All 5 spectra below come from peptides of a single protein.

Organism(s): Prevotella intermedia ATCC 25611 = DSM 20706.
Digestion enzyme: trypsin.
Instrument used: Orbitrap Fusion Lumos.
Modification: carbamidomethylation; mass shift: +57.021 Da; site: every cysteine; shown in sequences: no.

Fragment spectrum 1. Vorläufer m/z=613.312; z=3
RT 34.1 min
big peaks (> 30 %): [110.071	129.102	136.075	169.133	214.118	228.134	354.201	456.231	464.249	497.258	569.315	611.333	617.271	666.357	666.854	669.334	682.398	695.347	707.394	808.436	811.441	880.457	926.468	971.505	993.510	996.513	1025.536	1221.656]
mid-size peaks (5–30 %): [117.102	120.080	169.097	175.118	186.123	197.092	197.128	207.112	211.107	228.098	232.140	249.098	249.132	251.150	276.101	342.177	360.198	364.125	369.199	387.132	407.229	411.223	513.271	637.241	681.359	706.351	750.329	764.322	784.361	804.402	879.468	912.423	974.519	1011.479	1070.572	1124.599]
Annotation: y1 +R (175.118); y2 +G (232.140); y3 +H (369.199); y4 +S (456.231); y5 +I (569.315); y6 +I (682.398); y7 +E (811.441); y8 +D (926.468); y9 +V (1025.536); y9^2 (513.271); y10 +V (1124.599); y11 +P (1221.656); y11^2 (611.333); b2 +VN (214.118); b3 +Q (342.177); b5 +M(ox)Q (617.271); y12-H2O^2 (666.357); y12-NH3^2 (666.854); y14-NH3^2 (804.402); b2-NH3 (197.092); a2 (186.123); internal-PV-CO (169.133); internal-PV (197.128); internal-QM(ox) (276.101); internal-PVVD (411.223); imm H (110.071)
Proposed peptide: VNQM(ox)QPVVDEIISHGR (confidence 99%)

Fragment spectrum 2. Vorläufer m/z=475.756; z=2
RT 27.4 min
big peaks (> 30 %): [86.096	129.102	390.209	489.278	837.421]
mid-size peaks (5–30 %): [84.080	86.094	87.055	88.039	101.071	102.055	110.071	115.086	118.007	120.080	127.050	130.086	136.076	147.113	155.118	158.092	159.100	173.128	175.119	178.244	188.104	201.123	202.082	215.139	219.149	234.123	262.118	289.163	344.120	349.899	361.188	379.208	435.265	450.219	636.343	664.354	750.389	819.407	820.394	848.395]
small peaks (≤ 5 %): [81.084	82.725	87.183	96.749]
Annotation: y1 +R (175.119); y3 +GG (289.163); y4 +T (390.209); y5 +V (489.278); y6 +F (636.343); y7 +N (750.389); y8 +S (837.421); b2 +IS (201.123); y1-NH3 (158.092); y8-H2O (819.407); y8-NH3 (820.394); a2 (173.128); internal-SN (202.082); internal-NF-CO (234.123); internal-NF (262.118); internal-NFV (361.188); imm L/I (86.096); imm N (87.055); imm F (120.080)
Proposed peptide: ISNFVTGGR (confidence 99%)

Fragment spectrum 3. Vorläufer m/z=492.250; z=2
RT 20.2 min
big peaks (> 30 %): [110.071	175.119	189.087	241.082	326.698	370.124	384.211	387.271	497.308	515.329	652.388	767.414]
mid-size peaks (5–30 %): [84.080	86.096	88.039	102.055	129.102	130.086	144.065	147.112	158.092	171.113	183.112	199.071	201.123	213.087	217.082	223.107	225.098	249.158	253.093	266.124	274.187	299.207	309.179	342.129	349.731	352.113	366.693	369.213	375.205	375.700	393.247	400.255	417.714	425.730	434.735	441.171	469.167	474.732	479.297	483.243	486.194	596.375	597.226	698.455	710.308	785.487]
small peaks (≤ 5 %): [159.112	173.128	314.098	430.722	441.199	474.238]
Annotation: y1 +R (175.119); y2 +V (274.187); y3 +L (387.271); y4 +Q (515.329); y5 +H (652.388); y5^2 (326.698); y6 +D (767.414); y6^2 (384.211); y7^2 +T (434.735); b2 +DT (217.082); b4 +DH (469.167); b5 +Q (597.226); b6 +L (710.308); y1-NH3 (158.092); y6-H2O^2 (375.205); y6-NH3^2 (375.700); y7-H2O^2 (425.730); b2-H2O (199.071); b3-H2O (314.098); a1 (88.039); a2 (189.087); a4 (441.171); prec-H2O^2 (483.243); internal-DH-CO (225.098); internal-DH (253.093); internal-HQ (266.124); imm L/I (86.096); imm H (110.071)
Proposed peptide: DTDHQLVR (confidence 99%)

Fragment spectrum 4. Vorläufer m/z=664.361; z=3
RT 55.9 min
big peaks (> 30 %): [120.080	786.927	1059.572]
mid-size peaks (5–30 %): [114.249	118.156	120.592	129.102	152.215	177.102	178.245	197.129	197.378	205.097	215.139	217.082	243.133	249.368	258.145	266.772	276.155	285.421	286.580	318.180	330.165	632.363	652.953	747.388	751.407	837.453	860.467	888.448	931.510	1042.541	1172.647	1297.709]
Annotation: y2 +EK (276.155); y5 +KLD (632.363); y6 +D (747.388); y7 +L (860.467); y8 +A (931.510); y9 +Q (1059.572); y10 +L (1172.647); y13^2 +SEL (751.407); y14^2 +A (786.927); y15^2 +T (837.453); b2 +FG (205.097); b3 +L (318.180); y1-H2O (129.102); y2-H2O (258.145); a2 (177.102); internal-LT-H2O (197.129); internal-LT (215.139); internal-SE (217.082); internal-EL (243.133); internal-SEL (330.165); imm F (120.080)
Proposed peptide: FGLTASELLQALDKLDEK (confidence 99%)

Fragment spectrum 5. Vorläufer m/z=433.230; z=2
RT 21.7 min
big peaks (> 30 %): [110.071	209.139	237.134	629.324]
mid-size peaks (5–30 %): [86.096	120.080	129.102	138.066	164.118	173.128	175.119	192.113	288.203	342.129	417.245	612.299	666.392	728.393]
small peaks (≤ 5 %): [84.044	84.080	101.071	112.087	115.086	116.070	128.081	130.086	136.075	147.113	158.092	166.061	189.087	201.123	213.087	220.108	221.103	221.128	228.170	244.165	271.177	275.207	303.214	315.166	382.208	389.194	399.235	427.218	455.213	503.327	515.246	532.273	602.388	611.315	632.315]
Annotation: y1 +R (175.119); y2 +L (288.203); y3 +E (417.245); y4 +D (532.273); y5 +P (629.324); y5^2 (315.166); y6 +V (728.393); b2 +HV (237.134); y1-NH3 (158.092); y2-NH3 (271.177); y3-H2O (399.235); y4-NH3 (515.246); y5-H2O (611.315); y5-NH3 (612.299); a2 (209.139); internal-PD (213.087); internal-PDE (342.129); internal-PDEL (455.213); imm E-H2O (84.044); imm L/I (86.096); imm H (110.071); imm R-NH3 (112.087)
Proposed peptide: HVPDELR (confidence 99%)

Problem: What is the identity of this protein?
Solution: Biosynthetic arginine decarboxylase (speA, A0A246EVF7).

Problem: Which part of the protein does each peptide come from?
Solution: VNQMQPVVDEIISHGR (100-115), FGLTASELLQALDKLDEK (217-234), DTDHQLVR (368-375), HVPDELR (440-446), ISNFVTGGR (505-513).

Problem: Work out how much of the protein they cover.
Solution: Coverage by residue: 58 of 630 (9%).